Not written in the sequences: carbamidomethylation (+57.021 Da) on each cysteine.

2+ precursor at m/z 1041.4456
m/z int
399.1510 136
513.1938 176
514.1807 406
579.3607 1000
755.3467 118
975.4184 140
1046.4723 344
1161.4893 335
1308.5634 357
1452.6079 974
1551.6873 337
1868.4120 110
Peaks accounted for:
ion	m/z
b4-NH3	399.1510
b5-H2O	513.1938
b5-NH3	514.1807
y7	755.3467
y9	975.4184
y10	1046.4723
y11	1161.4893
y12	1308.5634
y14	1452.6079
y15	1551.6873
Top candidate: QTDADVGSFDAGYGSAYMAR
Certainty: 0.90
PTMs: none
Chemical formula: C88H128N24O33S
Precursor error: -1.4 ppm
Cleavages seen: 7 of 19
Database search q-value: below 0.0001
Order taken from the database: Q1-D5, G7-S8, G12-Y13, G14-R20

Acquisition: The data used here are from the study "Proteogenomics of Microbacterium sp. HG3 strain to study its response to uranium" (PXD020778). Sampled organism(s): Microbacterium sp. Experimental condition: strain: HG3. Enzyme: trypsin. Data were collected on Q Exactive HF.